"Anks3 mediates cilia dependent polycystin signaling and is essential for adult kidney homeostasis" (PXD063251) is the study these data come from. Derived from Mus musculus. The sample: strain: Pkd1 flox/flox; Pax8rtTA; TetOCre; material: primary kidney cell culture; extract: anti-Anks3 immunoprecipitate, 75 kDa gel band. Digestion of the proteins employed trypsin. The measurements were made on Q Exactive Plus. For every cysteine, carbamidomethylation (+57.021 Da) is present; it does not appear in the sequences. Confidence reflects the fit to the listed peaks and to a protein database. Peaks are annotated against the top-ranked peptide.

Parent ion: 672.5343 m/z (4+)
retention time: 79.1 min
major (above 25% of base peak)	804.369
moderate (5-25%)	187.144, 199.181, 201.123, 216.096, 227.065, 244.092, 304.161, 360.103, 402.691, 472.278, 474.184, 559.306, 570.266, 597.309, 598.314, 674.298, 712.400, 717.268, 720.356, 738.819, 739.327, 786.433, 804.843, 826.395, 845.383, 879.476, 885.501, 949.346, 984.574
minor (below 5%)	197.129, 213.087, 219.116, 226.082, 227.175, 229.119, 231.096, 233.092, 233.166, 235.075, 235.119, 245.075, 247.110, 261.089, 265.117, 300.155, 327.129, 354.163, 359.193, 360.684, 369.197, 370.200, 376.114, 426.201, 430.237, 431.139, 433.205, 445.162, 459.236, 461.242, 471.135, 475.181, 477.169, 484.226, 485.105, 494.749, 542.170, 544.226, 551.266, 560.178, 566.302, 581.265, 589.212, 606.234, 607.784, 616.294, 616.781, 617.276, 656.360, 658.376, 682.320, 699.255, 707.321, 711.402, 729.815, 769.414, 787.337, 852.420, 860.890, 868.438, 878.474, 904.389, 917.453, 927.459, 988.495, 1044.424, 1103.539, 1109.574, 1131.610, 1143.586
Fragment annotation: {"y2 +ER": 304.161, "y3 +E": 433.205, "y4 +H": 570.266, "y5 +H": 707.321, "y5 2+": 354.163, "y6 +P": 804.369, "y6 2+": 402.691, "y7 +L": 917.453, "y7 2+": 459.236, "y8 +A": 988.495, "y8 2+": 494.749, "y9 +D": 1103.539, "y10 2+ +E": 616.781, "y11 2+ +D": 674.298, "y12 2+ +E": 738.819, "y14 2+ +LM": 860.890, "y15 2+ +S": 904.389, "b2 +NE": 244.092, "b4 +TE": 474.184, "b5 +D": 589.212, "b6 +Q": 717.268, "y6-NH3": 787.337, "y10-H2O 2+": 607.784, "y12-H2O 2+": 729.815, "b2-H2O": 226.082, "b2-NH3": 227.065, "b3-H2O": 327.129, "b6-H2O": 699.255, "b8-H2O": 949.346, "a2": 216.096, "internal SL": 201.123, "internal ET-H2O": 213.087, "internal ET": 231.096, "internal PH": 235.119, "internal ED": 245.075, "internal ME": 261.089, "internal DAL": 300.155, "internal DED": 360.103, "internal MED": 376.114, "internal DEDA": 431.139, "y12 2+ isotope": 739.327}
Hits:
  NETEDQYSLMEDEDALPHHEER [0.99]
Mods: none | Formula: C110H163N31O46S | Theoretical neutral mass: 2686.1089 Da | Precursor mass error: -0.3 ppm | Matched intensity: 53% | Bond coverage: 17 of 21 | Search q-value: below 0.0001 | Protein: Phosphatidylinositol 3-kinase regulatory subunit beta (Pik3r2, O08908) | Protein's organism: Mus musculus
Apparently also in the isolation window: TLM(+15.99)VVQVSPVEK/2 at m/z 673.37, with b4 461.242, y4 472.278, y5 559.306, y6 658.376, y7 786.433, y8 885.501, y9 984.574, y10 1131.610